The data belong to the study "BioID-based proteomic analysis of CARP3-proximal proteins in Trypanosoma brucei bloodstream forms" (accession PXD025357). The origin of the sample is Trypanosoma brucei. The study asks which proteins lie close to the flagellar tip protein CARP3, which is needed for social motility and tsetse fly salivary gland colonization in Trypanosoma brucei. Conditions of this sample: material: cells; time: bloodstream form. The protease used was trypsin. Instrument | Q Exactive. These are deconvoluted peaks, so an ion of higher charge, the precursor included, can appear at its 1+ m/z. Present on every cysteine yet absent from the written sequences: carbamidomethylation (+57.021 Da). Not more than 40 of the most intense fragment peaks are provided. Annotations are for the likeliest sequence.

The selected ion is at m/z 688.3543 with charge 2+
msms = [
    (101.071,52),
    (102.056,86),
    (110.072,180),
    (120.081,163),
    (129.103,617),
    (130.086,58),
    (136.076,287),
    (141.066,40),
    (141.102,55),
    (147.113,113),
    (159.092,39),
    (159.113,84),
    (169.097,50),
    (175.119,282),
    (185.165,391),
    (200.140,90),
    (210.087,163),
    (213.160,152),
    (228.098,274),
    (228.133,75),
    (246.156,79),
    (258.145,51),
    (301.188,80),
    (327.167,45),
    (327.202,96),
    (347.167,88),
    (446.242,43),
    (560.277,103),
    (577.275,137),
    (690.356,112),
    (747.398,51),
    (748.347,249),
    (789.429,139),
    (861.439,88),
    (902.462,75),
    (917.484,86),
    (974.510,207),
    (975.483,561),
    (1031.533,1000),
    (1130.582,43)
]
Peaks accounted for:
- b2-H2O, 141.066
- y1, 175.119
- b3-H2O, 228.098
- internal GAV, 228.133
- b4-H2O, 327.167
- y3, 347.167
- y4, 446.242
- y5, 577.275
- y6, 690.356
- y7, 789.429
- y9, 917.484
- y10, 974.510
- y11, 1031.533
- y12, 1130.582
What it could be:
1. GTSVGGGAVLMVGDR (0.99)
Theoretical neutral mass: 1374.6925 Da
Precursor mass error: +1.1 ppm
Cleavages seen: 10 of 14
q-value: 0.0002
From protein: Intraflagellar transport protein-like protein (Tb07.28B13.700, Q57WF2)
Protein positions: 582-596
Precursor neutral mass: 1374.694 Da